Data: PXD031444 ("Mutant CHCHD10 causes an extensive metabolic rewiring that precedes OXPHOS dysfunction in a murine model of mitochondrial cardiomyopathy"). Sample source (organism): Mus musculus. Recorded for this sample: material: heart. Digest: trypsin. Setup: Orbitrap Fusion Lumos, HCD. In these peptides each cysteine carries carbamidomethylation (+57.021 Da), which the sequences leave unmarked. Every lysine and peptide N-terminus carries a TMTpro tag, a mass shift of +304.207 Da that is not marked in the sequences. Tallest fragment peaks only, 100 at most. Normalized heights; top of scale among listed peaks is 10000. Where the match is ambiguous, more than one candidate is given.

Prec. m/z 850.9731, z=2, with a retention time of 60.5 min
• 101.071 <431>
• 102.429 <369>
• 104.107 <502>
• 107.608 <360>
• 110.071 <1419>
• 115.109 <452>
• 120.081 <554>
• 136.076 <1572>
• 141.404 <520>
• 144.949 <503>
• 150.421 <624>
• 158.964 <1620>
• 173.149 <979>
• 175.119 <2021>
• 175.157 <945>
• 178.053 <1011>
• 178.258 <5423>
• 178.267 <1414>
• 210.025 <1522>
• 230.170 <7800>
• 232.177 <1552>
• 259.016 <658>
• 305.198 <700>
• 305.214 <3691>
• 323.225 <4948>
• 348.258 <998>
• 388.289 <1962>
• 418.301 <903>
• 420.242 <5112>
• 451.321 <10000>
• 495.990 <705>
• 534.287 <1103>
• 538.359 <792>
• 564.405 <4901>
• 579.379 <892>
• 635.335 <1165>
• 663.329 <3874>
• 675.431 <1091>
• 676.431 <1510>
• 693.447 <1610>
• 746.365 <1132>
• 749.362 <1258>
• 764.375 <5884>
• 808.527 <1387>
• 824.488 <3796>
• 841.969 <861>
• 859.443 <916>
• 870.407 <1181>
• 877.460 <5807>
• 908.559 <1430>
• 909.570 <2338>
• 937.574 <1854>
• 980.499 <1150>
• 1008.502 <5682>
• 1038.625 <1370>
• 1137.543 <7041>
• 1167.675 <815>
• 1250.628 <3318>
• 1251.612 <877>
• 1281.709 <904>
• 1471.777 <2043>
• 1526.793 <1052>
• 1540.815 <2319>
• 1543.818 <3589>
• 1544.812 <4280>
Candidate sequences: {"DNETLMELK": "99%"}
Modifications: only the fixed ones; Calculated mass: 1699.9312 Da; Share of listed intensity explained: 51%; Bonds covered: 8 of 8; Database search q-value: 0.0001; Protein's organism: Mus musculus; Precursor neutral mass: 1699.932 Da
Fragment matches:
y1	451.321
y2	564.405
y3	693.447
y4	824.488
y5	937.574
y6	1038.625
y8	1281.709
b1	420.242
b2	534.287
b3	663.329
b4	764.375
b5	877.460
b6	1008.502
b7	1137.543
b8	1250.628
y3-H2O	675.431
b4-H2O	746.365
b5-H2O	859.443
a3	635.335
prec-H2O++	841.969
cleaved tag	305.214